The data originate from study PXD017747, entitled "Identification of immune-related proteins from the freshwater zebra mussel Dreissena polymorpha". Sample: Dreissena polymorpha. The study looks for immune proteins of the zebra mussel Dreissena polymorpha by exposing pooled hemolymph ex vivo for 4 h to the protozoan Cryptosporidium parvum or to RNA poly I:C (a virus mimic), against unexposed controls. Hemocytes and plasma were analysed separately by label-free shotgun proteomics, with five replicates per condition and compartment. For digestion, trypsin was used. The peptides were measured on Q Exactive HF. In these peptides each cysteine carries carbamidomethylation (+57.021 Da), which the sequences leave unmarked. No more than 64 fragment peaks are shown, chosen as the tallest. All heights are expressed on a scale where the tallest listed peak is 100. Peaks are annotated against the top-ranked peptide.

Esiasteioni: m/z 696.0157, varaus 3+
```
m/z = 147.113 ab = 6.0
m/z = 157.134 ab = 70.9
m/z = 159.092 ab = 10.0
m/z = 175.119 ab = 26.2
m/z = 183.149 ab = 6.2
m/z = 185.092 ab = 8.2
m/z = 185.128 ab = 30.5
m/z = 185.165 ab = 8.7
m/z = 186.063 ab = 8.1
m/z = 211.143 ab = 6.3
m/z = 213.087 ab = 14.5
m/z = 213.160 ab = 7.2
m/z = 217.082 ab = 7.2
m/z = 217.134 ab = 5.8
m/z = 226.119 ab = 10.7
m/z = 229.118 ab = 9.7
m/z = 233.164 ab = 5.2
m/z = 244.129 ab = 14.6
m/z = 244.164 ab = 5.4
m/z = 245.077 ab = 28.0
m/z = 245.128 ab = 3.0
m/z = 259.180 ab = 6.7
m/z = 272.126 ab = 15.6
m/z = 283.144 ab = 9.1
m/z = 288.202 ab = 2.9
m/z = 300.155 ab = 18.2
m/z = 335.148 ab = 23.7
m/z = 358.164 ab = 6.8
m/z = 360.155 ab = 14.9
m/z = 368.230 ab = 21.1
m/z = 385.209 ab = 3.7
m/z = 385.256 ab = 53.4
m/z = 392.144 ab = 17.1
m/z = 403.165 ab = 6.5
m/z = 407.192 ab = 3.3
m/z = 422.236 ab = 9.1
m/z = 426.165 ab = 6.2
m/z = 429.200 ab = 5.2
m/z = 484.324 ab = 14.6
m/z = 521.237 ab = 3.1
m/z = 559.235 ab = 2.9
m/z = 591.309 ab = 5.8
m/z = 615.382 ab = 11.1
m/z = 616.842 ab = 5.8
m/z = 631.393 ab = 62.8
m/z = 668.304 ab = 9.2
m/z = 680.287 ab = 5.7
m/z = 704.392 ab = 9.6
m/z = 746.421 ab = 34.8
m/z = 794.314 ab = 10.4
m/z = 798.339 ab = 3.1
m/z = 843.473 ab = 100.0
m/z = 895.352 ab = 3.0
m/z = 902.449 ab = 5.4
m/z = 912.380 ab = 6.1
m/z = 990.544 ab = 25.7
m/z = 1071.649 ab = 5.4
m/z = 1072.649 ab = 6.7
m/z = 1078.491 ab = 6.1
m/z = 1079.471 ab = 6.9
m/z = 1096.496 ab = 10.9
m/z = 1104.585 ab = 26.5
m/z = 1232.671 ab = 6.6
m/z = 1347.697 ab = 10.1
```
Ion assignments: y1 +R (175.119) | y2 +L (288.202) | y3 +P (385.256) | y4 +V (484.324) | y5 +F (631.393) | y6 +D (746.421) | y7 +P (843.473) | y7(2+) (422.236) | y8 +F (990.544) | y9 +N (1104.585) | y10 +K (1232.671) | y10(2+) (616.842) | y11 +D (1347.697) | b2 +AL (185.128) | b3 +D (300.155) | b4 +E (429.200) | b9 (1096.496) | y3-NH3 (368.230) | b9-H2O (1078.491) | b9-NH3 (1079.471) | a2 (157.134) | internal PL-CO (183.149) | internal PD-CO (185.092) | internal PL (211.143) | internal PD (213.087) | internal DE-CO (217.082) | internal FP-CO (217.134) | internal LD (229.118) | internal DK (244.129) | internal DE (245.077) | internal FP (245.128) | internal FPD (360.155) | internal DEF (392.144) | internal YDK (407.192) | internal FYD (426.165) | internal YDKN (521.237)
Proposed sequence: ALDEFYDKNFPDFVPLR [confident]
Mods: none; Elemental formula: C99H140N22O28; Monoisotopic mass: 2085.0207 Da; Explained intensity: 76%; Backbone bonds with an ion: 14 of 16; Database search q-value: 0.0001; Protein: H(+)-transporting two-sector ATPase (DPMN_076051, A0A9D3YIE1); Protein's organism: Dreissena polymorpha; Observed mass: 2085.025 Da; Order taken from the database: A1-L2, F5-Y6